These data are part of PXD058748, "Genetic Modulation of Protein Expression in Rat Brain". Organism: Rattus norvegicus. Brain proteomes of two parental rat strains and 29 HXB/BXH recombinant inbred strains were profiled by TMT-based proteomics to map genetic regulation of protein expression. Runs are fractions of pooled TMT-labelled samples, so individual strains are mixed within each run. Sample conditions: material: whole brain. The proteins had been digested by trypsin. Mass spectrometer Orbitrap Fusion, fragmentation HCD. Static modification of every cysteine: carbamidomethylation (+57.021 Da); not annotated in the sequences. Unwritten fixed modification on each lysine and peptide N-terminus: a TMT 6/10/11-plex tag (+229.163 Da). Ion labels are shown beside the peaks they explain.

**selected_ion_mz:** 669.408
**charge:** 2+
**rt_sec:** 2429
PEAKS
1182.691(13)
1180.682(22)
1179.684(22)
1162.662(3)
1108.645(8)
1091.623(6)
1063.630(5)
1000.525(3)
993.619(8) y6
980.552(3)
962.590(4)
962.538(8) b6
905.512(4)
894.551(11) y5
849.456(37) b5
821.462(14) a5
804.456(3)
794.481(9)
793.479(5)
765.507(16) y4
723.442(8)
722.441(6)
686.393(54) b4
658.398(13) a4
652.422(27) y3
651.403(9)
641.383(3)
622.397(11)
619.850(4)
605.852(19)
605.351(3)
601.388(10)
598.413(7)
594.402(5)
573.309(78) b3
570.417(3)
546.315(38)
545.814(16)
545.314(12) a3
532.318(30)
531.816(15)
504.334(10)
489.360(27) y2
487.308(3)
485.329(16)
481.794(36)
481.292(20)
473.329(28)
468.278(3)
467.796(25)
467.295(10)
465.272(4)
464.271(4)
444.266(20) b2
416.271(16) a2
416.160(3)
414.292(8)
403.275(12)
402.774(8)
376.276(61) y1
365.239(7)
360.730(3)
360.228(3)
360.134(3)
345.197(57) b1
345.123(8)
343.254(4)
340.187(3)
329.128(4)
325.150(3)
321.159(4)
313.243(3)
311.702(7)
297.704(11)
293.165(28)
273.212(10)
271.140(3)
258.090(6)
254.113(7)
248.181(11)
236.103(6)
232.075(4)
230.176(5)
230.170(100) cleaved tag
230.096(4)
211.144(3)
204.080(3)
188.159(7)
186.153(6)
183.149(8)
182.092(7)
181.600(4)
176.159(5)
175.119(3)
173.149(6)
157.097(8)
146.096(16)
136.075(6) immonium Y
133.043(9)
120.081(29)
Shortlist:
* DVELYLK (0.99)
Explained intensity: 43% | Backbone bonds with an ion: 6 of 6